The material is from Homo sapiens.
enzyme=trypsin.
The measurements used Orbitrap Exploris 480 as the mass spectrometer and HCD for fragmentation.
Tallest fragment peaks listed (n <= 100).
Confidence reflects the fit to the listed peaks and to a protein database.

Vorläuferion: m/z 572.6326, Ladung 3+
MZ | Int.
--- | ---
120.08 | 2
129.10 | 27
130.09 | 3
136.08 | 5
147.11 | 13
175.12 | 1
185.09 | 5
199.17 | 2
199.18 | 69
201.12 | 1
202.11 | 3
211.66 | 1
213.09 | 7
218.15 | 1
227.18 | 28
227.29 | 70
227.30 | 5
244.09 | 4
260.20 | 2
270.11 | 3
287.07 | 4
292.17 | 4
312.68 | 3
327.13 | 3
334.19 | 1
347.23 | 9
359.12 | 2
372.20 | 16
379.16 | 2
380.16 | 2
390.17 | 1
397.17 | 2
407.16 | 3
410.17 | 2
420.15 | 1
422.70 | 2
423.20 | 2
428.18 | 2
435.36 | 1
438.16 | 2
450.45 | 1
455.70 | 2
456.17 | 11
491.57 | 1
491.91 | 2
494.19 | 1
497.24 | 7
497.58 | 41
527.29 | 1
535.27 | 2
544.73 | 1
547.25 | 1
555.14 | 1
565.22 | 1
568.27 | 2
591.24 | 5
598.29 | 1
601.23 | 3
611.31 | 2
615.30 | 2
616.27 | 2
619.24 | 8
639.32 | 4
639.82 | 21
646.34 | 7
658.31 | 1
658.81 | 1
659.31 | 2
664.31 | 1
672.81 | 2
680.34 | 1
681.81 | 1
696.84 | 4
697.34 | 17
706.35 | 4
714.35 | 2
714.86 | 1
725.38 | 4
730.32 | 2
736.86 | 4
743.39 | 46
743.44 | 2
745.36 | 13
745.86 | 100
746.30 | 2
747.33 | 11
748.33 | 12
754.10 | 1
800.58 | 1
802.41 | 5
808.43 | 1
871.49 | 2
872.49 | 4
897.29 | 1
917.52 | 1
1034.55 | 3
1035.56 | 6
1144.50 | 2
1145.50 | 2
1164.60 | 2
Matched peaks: 147.11 (y1 +K), 260.20 (y2 +L), 347.23 (y3 +S), 646.34 (y6 +PSD), 743.39 (y7 +P), 372.20 (y7++), 871.49 (y8 +K), 1034.55 (y9 +Y), 639.32 (y12++ +GGE), 696.84 (y13++ +D), 745.36 (y14++ +P), 497.24 (y14+++), 227.18 (b2 +IL), 129.10 (y1-H2O), 130.09 (y1-NH3), 725.38 (y7-H2O), 199.18 (a2), 244.09 (int(GGE)), 270.11 (int(PDG)), 327.13 (int(PDGG)), 359.12 (int(DGGE)), 397.17 (int(PPSD)), 407.16 (int(GGEY)), 456.17 (int(PDGGE)), 619.24 (int(PDGGEY)), 136.08 (Imm-Y)
Best match: ILPDGGEYKPPSDSLK - 99%
Modifications: none
Theoretical neutral mass: 1714.8778 Da
Precursor error: -1.0 ppm
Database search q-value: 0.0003
Source protein: Epsilon-sarcoglycan (SGCE, O43556)